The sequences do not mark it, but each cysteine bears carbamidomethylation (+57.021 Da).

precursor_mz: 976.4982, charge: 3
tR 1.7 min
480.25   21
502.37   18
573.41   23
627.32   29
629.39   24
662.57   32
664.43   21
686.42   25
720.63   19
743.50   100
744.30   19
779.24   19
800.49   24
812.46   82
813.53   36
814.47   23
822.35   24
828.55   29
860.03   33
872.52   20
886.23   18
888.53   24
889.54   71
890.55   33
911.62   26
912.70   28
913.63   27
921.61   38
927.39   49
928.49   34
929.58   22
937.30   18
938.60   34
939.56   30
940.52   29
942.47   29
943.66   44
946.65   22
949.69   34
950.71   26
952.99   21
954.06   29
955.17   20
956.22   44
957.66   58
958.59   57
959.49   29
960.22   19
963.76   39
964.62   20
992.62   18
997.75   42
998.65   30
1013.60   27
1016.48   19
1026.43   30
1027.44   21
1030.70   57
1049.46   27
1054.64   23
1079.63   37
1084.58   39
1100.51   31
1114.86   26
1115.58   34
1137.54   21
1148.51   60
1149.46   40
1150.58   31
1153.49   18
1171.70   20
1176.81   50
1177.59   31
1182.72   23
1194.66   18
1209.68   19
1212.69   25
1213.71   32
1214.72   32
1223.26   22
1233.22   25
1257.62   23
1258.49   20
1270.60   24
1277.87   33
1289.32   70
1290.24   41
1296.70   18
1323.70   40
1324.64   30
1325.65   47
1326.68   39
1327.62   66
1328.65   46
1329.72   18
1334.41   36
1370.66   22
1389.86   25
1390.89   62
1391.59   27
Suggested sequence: SVNDVKEDEQILDIGDASAQQLADILK
Chance of being right: 0.99
PTMs: none | Theoretical neutral mass: 2926.4771 Da | Precursor mass error: -1.5 ppm | Backbone bonds with an ion: 9 of 26 | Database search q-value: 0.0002
Fragment annotation: b11 2+ at 629.39, b13 2+ at 743.50, y7 at 800.49, b15 2+ at 828.55, b16 2+ at 886.23, b17 2+ at 921.61, b9 at 1016.48, b11 at 1257.62, b11 isotope at 1258.49, b12 at 1370.66, b26 2+ at 1391.59

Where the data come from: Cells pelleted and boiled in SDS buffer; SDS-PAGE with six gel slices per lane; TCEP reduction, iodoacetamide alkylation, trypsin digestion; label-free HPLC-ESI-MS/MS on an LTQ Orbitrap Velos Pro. Digested with trypsin. The instrument in this experiment was LTQ Orbitrap Velos. Low-resolution MS/MS; allow 0.5 m/z on fragment masses.